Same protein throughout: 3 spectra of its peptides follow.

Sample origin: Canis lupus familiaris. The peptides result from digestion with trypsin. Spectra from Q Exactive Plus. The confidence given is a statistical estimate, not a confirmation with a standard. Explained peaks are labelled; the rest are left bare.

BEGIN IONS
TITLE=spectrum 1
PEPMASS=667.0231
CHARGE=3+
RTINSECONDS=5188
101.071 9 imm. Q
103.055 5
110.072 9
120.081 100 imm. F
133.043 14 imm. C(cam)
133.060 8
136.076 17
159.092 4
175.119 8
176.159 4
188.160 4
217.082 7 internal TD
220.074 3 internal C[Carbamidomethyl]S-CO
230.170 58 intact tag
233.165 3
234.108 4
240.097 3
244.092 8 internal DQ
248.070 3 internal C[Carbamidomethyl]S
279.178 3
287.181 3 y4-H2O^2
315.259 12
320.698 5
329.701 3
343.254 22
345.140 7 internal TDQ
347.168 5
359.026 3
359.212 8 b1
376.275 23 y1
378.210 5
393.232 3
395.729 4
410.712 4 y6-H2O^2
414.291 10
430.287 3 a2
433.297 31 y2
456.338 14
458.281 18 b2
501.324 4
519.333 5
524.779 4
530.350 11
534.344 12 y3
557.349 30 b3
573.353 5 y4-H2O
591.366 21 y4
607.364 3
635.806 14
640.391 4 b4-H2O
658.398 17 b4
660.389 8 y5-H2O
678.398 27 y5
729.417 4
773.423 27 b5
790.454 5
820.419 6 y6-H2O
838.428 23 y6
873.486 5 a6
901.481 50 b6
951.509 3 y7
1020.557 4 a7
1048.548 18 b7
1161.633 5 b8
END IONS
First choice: [TMT6plex]-EVVTDQFLC[Carbamidomethyl]SGTGK[TMT6plex] (very high)

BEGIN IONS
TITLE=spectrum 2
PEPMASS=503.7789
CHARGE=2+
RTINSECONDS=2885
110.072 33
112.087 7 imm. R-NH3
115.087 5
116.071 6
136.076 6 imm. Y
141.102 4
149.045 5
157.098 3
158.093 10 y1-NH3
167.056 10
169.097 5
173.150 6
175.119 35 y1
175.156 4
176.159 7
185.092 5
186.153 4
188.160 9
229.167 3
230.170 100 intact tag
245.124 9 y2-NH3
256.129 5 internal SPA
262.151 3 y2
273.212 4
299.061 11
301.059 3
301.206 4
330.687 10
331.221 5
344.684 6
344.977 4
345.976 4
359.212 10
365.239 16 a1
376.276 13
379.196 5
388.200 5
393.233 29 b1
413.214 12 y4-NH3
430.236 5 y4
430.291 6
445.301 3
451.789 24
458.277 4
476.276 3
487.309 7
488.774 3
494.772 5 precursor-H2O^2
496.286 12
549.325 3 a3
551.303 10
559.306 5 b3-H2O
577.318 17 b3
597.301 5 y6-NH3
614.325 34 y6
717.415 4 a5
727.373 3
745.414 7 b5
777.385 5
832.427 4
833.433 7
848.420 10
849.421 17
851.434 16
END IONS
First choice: [TMT6plex]-YPSPASR (high)

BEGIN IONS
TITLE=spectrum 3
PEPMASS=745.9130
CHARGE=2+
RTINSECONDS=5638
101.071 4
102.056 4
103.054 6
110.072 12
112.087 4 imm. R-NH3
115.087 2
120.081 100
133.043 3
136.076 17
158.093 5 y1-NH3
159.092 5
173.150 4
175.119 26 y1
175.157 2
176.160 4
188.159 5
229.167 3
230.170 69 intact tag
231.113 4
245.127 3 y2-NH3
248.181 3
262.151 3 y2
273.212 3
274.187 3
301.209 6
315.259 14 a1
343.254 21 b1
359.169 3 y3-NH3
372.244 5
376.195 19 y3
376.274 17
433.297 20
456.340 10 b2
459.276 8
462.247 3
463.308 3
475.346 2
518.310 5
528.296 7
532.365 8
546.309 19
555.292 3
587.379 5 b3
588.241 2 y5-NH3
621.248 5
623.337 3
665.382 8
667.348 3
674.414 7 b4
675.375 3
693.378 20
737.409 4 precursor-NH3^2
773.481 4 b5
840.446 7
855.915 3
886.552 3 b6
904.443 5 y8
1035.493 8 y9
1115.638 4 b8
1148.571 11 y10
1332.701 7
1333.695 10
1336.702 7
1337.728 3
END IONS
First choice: [TMT6plex]-IIMSVLNDNSR (very high)

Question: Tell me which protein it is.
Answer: Complement C2 (C2, A0A8I3NQQ5).

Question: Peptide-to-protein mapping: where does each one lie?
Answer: YPSPASR (92-98), IIMSVLNDNSR (339-349), EVVTDQFLCSGTGK (692-705).

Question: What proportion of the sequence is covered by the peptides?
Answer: 4%, that is 32 of 784 residues.